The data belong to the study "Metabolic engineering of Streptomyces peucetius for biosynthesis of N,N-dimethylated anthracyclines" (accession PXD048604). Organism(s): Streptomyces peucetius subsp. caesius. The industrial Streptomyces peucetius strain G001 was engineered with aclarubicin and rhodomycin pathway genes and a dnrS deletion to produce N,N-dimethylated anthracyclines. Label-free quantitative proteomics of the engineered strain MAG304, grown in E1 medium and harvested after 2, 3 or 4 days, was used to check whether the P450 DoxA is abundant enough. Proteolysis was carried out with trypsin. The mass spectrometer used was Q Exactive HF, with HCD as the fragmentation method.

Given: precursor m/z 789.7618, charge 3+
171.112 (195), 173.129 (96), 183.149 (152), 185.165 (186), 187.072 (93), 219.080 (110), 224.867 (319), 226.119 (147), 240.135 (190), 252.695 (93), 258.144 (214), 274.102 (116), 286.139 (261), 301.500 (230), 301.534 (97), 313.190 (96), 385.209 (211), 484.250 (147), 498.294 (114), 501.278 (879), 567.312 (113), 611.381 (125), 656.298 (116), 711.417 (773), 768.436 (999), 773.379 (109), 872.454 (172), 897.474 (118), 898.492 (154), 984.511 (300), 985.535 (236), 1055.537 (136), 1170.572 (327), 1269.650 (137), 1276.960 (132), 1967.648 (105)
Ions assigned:
ion	m/z
y4	501.278
y6	711.417
y7	768.436
y8	897.474
y9	984.511
y10	1055.537
y11	1170.572
y12	1269.650
b2	171.112
b3	258.144
b8	773.379
b9	872.454
b10	985.535
y4-NH3	484.250
b3-H2O	240.135
b7-H2O	656.298
int. DA	187.072
int. SM	219.080
int. PQ	226.119
int. DAS	274.102
int. VDA	286.139
int. VDAV	385.209
Suggested sequence: GLSMVDAVVLLVDASEGPLPQTR (confidence 0.99)
Mods: none
Elemental formula: C103H175N27O34S
Theoretical neutral mass: 2366.2515 Da
Matched intensity: 75%
Bonds covered: 13 of 22
Protein match: Large ribosomal subunit assembly factor BipA (typA, A0ABY6IB10)
Species: Streptomyces peucetius
Precursor neutral mass: 2366.264 Da
Residues whose order the peaks leave open: G1-L2, M4-V8, P18-L19, P20-R23